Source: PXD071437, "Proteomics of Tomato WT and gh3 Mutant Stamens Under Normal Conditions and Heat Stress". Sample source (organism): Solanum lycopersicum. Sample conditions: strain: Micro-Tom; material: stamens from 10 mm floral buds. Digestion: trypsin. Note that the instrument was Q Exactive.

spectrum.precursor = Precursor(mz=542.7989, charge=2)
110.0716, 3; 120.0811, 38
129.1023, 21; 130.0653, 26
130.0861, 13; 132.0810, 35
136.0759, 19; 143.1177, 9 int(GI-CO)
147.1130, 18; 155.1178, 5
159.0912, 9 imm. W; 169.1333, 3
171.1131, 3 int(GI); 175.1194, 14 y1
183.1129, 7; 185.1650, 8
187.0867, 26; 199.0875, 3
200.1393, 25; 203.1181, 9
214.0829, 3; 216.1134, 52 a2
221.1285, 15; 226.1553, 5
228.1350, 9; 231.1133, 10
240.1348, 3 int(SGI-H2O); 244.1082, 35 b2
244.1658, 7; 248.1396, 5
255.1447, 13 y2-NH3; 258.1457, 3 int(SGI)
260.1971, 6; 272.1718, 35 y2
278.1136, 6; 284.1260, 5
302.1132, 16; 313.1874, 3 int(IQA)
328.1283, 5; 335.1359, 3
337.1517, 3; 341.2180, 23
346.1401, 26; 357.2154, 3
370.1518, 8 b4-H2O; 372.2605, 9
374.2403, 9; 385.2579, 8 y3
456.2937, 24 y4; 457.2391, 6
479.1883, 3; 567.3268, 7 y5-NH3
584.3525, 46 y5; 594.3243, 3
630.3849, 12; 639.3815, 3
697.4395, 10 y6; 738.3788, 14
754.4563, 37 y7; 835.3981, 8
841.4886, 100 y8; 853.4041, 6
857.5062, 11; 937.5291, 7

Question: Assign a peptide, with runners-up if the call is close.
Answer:
- GWSGIQAIPR | 99%

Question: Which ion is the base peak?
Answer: m/z 841.4886 is due to y8, that is, the last 8 residues (SGIQAIPR), charge 1+.